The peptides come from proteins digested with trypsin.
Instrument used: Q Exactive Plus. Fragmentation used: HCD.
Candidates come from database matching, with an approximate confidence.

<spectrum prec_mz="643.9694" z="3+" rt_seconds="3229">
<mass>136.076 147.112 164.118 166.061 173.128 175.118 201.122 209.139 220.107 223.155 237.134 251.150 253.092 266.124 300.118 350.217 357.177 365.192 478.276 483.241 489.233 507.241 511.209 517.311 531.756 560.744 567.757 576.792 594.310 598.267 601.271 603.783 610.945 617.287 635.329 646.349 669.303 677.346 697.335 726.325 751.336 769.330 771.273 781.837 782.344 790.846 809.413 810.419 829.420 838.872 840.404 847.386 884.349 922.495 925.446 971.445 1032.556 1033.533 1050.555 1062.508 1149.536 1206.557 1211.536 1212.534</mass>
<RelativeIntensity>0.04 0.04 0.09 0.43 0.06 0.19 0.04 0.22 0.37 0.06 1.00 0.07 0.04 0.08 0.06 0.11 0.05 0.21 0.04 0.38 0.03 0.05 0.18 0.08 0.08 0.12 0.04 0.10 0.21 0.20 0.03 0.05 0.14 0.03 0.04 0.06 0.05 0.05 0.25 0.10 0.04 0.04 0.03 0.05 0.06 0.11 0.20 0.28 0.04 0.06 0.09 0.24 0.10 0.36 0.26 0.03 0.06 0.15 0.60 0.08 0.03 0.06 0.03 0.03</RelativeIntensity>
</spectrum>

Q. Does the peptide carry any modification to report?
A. None.

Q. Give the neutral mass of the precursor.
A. 1928.886 Da, calculated as (m/z − 1.00728) × 3.

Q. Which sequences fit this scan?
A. VHLENMGSHDIVDGNHR
Assignment confidence: confident, 99%
Also possible: none

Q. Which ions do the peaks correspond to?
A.
y1 175.12
y4 483.24
y5 598.27
y6 697.34
y7 810.42
y8 925.45
y9 1062.51
y9^2 531.76
y10 1149.54
y11 1206.56
y11^2 603.78
y12^2 669.30
y13^2 726.33
y14^2 790.85
y15^2 847.39
y16^3 610.95
b2 237.13
b3 350.22
b10^2 560.74
b11^2 617.29
y14-18^2 781.84
y15-17^2 838.87
a2 209.14
internal-HL-28 223.16
internal-HL 251.15
internal-HD 253.09
internal-LEN 357.18
y14-18^2+i 782.34
Likely also present: VHQLYETIQR [z=2] - b3 365.19, b4 478.28, y4 517.31, y5 646.35, y6 809.41, y7 922.50, y8 1050.56